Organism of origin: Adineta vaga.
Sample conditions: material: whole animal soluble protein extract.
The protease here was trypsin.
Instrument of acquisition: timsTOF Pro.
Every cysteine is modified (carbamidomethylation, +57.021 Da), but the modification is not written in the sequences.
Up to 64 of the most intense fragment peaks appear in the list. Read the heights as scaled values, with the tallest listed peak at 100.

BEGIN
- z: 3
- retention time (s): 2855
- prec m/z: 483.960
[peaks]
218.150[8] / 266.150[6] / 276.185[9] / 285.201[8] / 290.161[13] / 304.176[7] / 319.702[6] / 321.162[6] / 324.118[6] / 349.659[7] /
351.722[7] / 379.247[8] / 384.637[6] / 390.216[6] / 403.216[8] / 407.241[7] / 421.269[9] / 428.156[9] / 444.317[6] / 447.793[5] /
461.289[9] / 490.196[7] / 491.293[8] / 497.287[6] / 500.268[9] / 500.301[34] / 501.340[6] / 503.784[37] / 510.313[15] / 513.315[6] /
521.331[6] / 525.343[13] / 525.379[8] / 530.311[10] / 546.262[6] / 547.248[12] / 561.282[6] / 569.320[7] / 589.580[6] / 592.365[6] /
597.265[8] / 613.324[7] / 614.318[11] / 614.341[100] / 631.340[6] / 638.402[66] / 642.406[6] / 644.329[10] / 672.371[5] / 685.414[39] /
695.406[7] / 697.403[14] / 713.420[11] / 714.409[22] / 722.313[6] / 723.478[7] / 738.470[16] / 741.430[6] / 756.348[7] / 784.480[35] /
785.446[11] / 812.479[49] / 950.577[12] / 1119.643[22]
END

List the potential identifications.
RFPVNVVHGLLAK [almost certain]

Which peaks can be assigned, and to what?
614.341 = b5, 638.402 = y6, 812.479 = b7, 685.414 = a6, 503.784 = b9^2, 784.480 = a7, 500.301 = b4, 1119.643 = b10, 950.577 = y9, 713.420 = b6, 276.185 = a2, 218.150 = y2, 304.176 = b2, 695.406 = b6-H2O, 407.241 = internal-VHGL, 501.340 = y5, 444.317 = y4, 319.702 = y6^2

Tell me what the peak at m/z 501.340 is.
m/z 501.340 is assigned as y5, that is, the last 5 residues (GLLAK), charge 1+.

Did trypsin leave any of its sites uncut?
The sequence shows 1: after R1.

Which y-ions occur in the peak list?
y2, y4, y5, y6 and y9.

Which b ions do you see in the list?
b2, b4, b5, b6, b7, b9 and b10.